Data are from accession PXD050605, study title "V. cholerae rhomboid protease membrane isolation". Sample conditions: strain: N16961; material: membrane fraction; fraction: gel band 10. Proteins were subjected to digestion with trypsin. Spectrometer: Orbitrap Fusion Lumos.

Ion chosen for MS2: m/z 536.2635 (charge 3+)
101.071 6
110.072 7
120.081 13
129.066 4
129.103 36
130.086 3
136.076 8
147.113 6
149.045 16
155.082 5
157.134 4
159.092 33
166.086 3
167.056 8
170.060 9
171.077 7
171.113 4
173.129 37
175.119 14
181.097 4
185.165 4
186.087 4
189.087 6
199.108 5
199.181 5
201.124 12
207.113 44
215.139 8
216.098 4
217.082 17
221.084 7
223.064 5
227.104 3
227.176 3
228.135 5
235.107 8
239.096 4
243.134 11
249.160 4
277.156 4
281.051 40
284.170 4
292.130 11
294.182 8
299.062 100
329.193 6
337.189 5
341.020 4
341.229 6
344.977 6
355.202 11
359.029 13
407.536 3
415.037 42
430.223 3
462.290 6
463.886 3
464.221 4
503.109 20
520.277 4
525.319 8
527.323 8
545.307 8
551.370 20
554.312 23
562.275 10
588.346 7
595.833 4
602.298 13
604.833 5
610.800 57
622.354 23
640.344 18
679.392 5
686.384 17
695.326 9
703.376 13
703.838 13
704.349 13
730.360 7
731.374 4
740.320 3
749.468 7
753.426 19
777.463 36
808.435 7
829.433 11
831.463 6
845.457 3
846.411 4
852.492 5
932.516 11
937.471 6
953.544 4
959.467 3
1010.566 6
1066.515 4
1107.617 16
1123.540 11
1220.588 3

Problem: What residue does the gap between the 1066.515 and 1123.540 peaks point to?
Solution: gap=57.025; residue=glycine (G); residue mass=57.021

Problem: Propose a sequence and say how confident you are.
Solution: TVWPGEEEQTFKR
Estimated probability: 0.90

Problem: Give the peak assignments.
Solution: {"imm Q": 101.071, "imm F": 120.081, "imm W": 159.092, "a2+": 173.129, "y1+": 175.119, "b2+": 201.124, "y10+++": 407.536, "y9++": 562.275, "y10++": 610.800, "y5+": 679.392, "y11-NH3++": 695.326, "y11++": 703.838, "y6+": 808.435, "y7+": 937.471, "y8+": 1066.515, "y9+": 1123.540, "y10+": 1220.588}